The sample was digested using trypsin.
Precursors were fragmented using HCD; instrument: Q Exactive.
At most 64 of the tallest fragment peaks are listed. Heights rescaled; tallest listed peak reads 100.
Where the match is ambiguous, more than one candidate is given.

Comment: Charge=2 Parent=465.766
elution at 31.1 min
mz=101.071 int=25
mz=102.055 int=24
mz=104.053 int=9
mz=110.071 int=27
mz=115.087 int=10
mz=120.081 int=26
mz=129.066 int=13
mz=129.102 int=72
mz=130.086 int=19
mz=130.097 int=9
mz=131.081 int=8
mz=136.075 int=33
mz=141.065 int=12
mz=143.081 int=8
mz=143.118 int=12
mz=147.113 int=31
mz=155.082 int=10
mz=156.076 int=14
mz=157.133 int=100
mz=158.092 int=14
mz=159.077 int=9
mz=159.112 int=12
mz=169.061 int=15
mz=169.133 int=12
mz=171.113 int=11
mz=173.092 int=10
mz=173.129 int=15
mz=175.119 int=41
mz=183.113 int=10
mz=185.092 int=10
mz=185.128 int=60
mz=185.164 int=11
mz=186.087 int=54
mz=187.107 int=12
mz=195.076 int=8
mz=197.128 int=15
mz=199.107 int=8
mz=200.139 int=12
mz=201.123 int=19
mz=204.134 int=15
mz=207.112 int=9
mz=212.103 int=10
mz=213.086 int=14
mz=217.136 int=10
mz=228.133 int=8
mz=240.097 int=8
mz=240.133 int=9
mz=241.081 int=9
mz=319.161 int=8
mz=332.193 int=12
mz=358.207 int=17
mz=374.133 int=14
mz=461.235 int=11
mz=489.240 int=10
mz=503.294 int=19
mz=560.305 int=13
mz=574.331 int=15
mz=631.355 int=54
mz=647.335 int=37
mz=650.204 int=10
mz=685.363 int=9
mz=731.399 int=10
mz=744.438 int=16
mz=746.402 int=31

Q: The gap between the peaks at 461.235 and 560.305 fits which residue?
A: Gap: 99.070 | Match: valine (V) | Residue mass: 99.068

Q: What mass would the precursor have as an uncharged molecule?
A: It is 929.517 Da, since (m/z − 1.00728) × 2 gives that value.

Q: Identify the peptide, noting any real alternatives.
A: ALVSVENAK
Probability: 99%
Runners-up: none

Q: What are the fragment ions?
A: 147.113 y1, 332.193 y3, 461.235 y4, 560.305 y5, 647.335 y6, 746.402 y7, 185.128 b2, 129.102 y1-H2O, 130.086 y1-NH3, 200.139 y2-H2O, 201.123 y2-NH3, 157.133 a2, 102.055 imm(E)

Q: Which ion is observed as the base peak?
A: It is a2 at m/z 157.133: the first 2 residues (AL), charge 1+, minus CO.

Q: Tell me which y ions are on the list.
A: y1, y3, y4, y5, y6 and y7.

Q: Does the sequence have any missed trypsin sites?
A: No, none.

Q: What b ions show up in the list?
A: b2.